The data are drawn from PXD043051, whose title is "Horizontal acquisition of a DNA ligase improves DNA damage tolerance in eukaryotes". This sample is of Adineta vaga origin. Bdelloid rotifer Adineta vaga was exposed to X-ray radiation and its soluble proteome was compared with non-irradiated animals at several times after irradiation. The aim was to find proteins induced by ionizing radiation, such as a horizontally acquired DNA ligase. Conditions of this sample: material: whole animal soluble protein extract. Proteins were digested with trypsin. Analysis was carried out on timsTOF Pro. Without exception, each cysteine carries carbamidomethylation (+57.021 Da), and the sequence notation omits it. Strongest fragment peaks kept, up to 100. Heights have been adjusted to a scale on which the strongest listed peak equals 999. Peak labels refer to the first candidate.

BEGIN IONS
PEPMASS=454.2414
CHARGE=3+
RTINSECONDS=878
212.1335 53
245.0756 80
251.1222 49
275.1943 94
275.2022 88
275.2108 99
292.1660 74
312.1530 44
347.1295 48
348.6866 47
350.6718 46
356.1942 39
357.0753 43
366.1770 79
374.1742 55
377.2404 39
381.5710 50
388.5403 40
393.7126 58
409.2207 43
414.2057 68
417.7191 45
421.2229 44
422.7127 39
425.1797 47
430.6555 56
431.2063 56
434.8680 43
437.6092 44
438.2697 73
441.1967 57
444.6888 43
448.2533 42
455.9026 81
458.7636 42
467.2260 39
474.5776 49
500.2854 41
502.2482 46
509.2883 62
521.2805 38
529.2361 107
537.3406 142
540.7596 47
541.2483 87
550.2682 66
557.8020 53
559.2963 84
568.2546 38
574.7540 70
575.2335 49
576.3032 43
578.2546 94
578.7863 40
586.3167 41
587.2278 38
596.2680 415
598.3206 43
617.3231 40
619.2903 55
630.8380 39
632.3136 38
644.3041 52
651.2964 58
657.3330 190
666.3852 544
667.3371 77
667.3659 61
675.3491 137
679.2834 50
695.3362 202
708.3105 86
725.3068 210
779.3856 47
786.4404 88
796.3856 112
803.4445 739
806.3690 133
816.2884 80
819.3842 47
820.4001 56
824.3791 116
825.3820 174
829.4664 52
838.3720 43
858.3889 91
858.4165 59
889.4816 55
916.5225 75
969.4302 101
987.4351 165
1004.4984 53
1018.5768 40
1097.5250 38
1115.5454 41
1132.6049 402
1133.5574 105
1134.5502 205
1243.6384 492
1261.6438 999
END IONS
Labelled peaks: 275.2108 y2, 366.1770 int VHE, 393.7126 y6-17^2, 438.2697 y3, 441.1967 b4-18, 467.2260 int TVHE, 537.3406 y4, 666.3852 y5, 695.3362 b6, 796.3856 a7, 803.4445 y6, 806.3690 b7-18, 824.3791 b7
Suggested sequence: IEDTVHEVYKK (confidence 45%); or VEDTIHDIYKK (confidence 10%)
Measured neutral mass: 1359.702 Da